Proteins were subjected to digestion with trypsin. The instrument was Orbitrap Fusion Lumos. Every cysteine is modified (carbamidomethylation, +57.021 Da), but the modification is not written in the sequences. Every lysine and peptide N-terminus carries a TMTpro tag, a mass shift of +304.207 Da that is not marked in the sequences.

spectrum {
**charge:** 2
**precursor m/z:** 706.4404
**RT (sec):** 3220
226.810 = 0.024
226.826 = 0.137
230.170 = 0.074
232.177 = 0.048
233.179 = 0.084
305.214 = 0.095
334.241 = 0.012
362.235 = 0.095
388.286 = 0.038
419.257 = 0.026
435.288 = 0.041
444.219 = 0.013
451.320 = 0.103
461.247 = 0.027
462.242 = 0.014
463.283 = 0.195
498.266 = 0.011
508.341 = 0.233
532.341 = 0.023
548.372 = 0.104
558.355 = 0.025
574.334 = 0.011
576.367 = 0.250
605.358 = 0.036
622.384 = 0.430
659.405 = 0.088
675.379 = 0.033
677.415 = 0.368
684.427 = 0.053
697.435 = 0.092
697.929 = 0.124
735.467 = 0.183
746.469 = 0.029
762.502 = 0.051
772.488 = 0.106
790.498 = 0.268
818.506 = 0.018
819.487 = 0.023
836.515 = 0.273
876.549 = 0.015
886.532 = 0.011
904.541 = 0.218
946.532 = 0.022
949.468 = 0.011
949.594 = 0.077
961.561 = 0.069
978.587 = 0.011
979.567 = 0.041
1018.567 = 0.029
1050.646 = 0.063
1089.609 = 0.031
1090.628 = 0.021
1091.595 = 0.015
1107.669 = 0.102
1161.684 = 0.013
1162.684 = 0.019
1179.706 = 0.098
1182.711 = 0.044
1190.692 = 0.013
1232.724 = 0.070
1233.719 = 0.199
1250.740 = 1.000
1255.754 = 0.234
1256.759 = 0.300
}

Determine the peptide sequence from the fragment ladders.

In neutral form, the 2+ precursor at m/z 706.4404 has a mass of 1410.866 Da.

The y ladder begins at 19.018 (water plus a proton) and is read from the C-terminus:
y1 451.320: +432.302 = K(+304.21)
y2 508.341: +57.021 = G
y3 622.384: +114.043 = N
y4 735.467: +113.083 = L/I
y5 836.515: +101.048 = T
y6 949.594: +113.079 = L/I
y7 1050.646: +101.052 = T
From the final y ion to the full peptide (MH+): 361.23 = G with the terminal +304.21

From the N-terminus, the b series, with one proton (1.007) as its origin:
b1 362.235: +361.228 = G with the terminal +304.21
b2 463.283: +101.048 = T
b3 576.367: +113.084 = L/I
b4 677.415: +101.048 = T
b5 790.498: +113.083 = L/I
b6 904.541: +114.043 = N
b7 961.561: +57.020 = G
Subtracting water and the last b ion from MH+: 432.30 = K(+304.21)

Assigned peptide GTITINGK, theoretical mass 1410.869 Da. The ladders do not distinguish L from I.

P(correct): 99%
Fragment annotation:
451.32,y(1)
508.34,y(2)
622.38,y(3)
735.47,y(4)
836.52,y(5)
949.59,y(6)
1050.65,y(7)
362.24,b(1)
463.28,b(2)
576.37,b(3)
677.42,b(4)
790.50,b(5)
904.54,b(6)
961.56,b(7)
605.36,y(3)-17
818.51,y(5)-18
819.49,y(5)-17
558.36,b(3)-18
659.41,b(4)-18
772.49,b(5)-18
886.53,b(6)-18
334.24,a(1)
435.29,a(2)
548.37,a(3)
762.50,a(5)
876.55,a(6)
697.44,p-18(2+)
697.93,p-17(2+)
305.21,tag ion